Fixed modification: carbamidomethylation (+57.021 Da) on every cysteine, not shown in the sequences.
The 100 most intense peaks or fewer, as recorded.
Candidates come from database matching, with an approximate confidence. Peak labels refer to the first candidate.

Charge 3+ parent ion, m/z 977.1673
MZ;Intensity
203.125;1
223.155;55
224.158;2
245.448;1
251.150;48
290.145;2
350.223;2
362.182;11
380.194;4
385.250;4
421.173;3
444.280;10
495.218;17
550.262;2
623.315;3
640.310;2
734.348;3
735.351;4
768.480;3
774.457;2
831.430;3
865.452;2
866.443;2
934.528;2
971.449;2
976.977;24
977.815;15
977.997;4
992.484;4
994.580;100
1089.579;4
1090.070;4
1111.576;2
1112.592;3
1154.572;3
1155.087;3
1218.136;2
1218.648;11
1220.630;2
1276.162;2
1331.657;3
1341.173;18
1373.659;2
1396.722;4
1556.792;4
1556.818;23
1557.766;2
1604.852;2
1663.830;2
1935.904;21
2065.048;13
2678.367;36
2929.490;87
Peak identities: 385.250: y3 +PIR, 768.480: y6 +NRL, 994.580: y8 +PE, 1556.818: y14, 2065.048: y18, 1089.579: y19^2 +L, 1218.136: y21^2 +KE, 1396.722: y24^2 +IED, 251.150: b2 +HI, 380.194: b3 +E, 495.218: b4 +D, 623.315: b5 +K, 865.452: b7 +EL, 1111.576: b9 +FV, 1373.659: b11 +FD, 1935.904: b17, 1220.630: y11-NH3, 1331.657: y23-NH3^2, 362.182: b3-H2O, 734.348: b6-H2O, 223.155: a2, 2929.490: precursor, 224.158: a2 13C
What it could be:
  HIEDKELFVFDGYVGADPENRLPIR	confident, 99%
Elemental formula: C133H201N35O40
Precursor mass error: +1.0 ppm
Bonds covered: 12 of 24
Organism: Nitrososphaera viennensis
Precursor neutral mass: 2928.480 Da

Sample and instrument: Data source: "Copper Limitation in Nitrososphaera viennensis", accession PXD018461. This sample is of Nitrososphaera viennensis EN76 origin. The sample: strain: EN76; material: cells; treatment: copper limitation (TETA chelator); time: 13 days; extract: TRIzol protein extract. The peptides come from proteins digested with trypsin. The experiment used Q Exactive Plus as its mass spectrometer. Note that fragments of known charge are reported as if singly charged.